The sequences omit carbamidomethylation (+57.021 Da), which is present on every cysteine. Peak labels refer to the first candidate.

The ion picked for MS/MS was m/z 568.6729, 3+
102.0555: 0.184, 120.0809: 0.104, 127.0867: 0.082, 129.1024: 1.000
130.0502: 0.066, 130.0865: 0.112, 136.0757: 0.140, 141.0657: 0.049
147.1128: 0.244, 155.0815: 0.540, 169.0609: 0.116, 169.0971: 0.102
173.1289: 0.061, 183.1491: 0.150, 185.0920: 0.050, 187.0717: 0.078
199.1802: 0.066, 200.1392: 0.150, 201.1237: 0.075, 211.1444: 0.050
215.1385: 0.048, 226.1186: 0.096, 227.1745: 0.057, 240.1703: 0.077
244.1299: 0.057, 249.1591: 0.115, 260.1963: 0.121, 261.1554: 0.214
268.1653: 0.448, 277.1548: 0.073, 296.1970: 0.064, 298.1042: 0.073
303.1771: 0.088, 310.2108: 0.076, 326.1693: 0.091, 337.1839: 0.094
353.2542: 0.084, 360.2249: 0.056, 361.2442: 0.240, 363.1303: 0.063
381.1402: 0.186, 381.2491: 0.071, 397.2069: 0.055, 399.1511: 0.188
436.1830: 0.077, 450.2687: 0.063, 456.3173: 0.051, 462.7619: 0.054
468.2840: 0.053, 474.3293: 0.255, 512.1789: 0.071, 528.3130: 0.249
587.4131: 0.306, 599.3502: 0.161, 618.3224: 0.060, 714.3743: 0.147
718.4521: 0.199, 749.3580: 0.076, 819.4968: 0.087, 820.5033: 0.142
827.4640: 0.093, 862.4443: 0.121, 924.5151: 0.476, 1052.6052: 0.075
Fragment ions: {"127.0867": "a2", "129.1024": "y1-H2O", "130.0865": "y1-NH3", "147.1128": "y1", "155.0815": "b2", "240.1703": "a3", "244.1299": "y2-NH3", "261.1554": "y2", "268.1653": "b3", "326.1693": "internal-PLD", "353.2542": "a4", "360.2249": "y3", "381.2491": "b4", "397.2069": "internal-PLDA", "450.2687": "b5-H2O", "462.7619": "y9++", "468.2840": "b5", "528.3130": "y5", "599.3502": "y6", "714.3743": "y7", "827.4640": "y8", "924.5151": "y9", "1052.6052": "y10"}
Match: PGLLSLAKPLDAPAVNK 99%
PTMs: none
Elemental formula: C78H134N20O22
Precursor error: -0.8 ppm
Cleavages seen: 13 of 16
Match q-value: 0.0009
Organism: Homo sapiens
Neutral mass: 1702.997 Da
Residues whose order the peaks leave open: P1-G2, L6-A7, P13-A14

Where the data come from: organism=Homo sapiens. Recorded for this sample: strain: MCF7; material: whole cell lysate; extract: affinity pull-down on immobilised UNC0965 (biotinylated UNC0638). Digestion enzyme: trypsin. MS/MS acquired on Q Exactive. Fragments with a clear isotope pattern were recalculated as singly charged ions.